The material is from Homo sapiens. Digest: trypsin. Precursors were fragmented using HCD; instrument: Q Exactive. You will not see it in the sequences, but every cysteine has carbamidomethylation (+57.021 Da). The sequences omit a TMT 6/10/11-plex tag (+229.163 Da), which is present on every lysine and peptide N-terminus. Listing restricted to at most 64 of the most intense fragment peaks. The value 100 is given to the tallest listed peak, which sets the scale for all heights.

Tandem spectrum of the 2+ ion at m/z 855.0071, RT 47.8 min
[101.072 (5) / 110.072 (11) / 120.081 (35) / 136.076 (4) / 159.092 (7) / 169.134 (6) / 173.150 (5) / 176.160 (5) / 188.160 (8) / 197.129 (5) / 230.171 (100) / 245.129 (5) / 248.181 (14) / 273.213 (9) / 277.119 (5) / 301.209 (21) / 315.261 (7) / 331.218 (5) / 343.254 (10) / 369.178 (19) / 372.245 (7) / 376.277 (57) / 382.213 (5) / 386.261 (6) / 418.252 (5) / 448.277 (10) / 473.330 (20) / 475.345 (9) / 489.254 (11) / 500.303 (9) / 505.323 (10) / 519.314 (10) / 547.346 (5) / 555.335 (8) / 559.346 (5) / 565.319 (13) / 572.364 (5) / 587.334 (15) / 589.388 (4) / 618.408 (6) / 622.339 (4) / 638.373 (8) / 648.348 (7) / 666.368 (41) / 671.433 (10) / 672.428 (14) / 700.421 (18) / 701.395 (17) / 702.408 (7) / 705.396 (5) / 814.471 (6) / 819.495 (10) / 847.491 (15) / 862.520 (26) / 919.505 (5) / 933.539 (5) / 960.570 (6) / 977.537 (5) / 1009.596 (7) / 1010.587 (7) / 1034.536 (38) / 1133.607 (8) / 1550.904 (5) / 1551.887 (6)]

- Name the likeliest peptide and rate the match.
  1) AAQSLFPFIEK (99%)

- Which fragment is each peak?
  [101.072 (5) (Q immonium) / 110.072 (11) (unassigned) / 120.081 (35) (F immonium) / 136.076 (4) (unassigned) / 159.092 (7) (unassigned) / 169.134 (6) (unassigned) / 173.150 (5) (unassigned) / 176.160 (5) (unassigned) / 188.160 (8) (unassigned) / 197.129 (5) (unassigned) / 230.171 (100) (cleaved tag) / 245.129 (5) (unassigned) / 248.181 (14) (unassigned) / 273.213 (9) (a1) / 277.119 (5) (unassigned) / 301.209 (21) (b1) / 315.261 (7) (unassigned) / 331.218 (5) (unassigned) / 343.254 (10) (unassigned) / 369.178 (19) (unassigned) / 372.245 (7) (b2) / 376.277 (57) (y1) / 382.213 (5) (unassigned) / 386.261 (6) (unassigned) / 418.252 (5) (unassigned) / 448.277 (10) (unassigned) / 473.330 (20) (unassigned) / 475.345 (9) (unassigned) / 489.254 (11) (unassigned) / 500.303 (9) (b3) / 505.323 (10) (y2) / 519.314 (10) (unassigned) / 547.346 (5) (unassigned) / 555.335 (8) (unassigned) / 559.346 (5) (unassigned) / 565.319 (13) (unassigned) / 572.364 (5) (unassigned) / 587.334 (15) (b4) / 589.388 (4) (unassigned) / 618.408 (6) (y3) / 622.339 (4) (unassigned) / 638.373 (8) (unassigned) / 648.348 (7) (unassigned) / 666.368 (41) (unassigned) / 671.433 (10) (unassigned) / 672.428 (14) (a5) / 700.421 (18) (b5) / 701.395 (17) (unassigned) / 702.408 (7) (unassigned) / 705.396 (5) (unassigned) / 814.471 (6) (unassigned) / 819.495 (10) (a6) / 847.491 (15) (b6) / 862.520 (26) (y5) / 919.505 (5) (unassigned) / 933.539 (5) (unassigned) / 960.570 (6) (unassigned) / 977.537 (5) (unassigned) / 1009.596 (7) (y6) / 1010.587 (7) (unassigned) / 1034.536 (38) (unassigned) / 1133.607 (8) (unassigned) / 1550.904 (5) (unassigned) / 1551.887 (6) (unassigned)]

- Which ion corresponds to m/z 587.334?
  Peak m/z 587.334 -> b4: the first 4 residues (AAQS), charge 1+.

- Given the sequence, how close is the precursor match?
  The error is +1.8 ppm relative to the theoretical m/z of 855.0055.

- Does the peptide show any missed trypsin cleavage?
  Zero.

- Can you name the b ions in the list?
  b1, b2, b3, b4, b5 and b6.